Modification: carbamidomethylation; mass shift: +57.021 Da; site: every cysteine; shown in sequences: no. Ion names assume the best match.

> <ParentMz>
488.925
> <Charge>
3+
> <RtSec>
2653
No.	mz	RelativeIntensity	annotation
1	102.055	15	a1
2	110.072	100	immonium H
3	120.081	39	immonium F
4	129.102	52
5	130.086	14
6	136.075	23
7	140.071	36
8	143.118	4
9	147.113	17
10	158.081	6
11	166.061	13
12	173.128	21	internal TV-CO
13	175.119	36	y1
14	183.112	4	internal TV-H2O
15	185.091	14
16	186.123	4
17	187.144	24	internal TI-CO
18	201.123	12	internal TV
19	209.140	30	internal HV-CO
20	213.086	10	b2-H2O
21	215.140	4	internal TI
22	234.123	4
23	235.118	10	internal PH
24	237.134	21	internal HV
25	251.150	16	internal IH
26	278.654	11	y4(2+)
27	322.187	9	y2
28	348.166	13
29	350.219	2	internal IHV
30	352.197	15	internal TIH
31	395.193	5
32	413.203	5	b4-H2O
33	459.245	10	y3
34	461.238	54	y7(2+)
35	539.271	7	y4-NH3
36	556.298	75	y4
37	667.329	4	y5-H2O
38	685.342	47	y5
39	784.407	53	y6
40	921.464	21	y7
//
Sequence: ETVTIHVEPHFR
Assignment confidence: very strong, 99%
Mods: none
Formula: C66H101N19O19

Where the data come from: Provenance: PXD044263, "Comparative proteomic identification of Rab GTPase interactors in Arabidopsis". Material from Arabidopsis thaliana was analysed. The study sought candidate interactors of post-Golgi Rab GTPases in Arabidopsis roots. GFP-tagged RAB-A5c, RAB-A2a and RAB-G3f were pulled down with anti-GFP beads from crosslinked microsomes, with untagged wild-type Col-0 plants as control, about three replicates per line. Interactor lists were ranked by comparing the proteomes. Conditions of this sample: strain: Col-0; material: roots; treatment: naphthyl acetic acid; dose: 5 µM; time: 3 days after treatment (17 days growth); medium: 0.3x Murashige and Skoog, 1% sucrose, liquid; extract: anti-GFP co-immunoprecipitation of crosslinked microsomes. The digesting enzyme was trypsin. Instrument of acquisition: Q Exactive.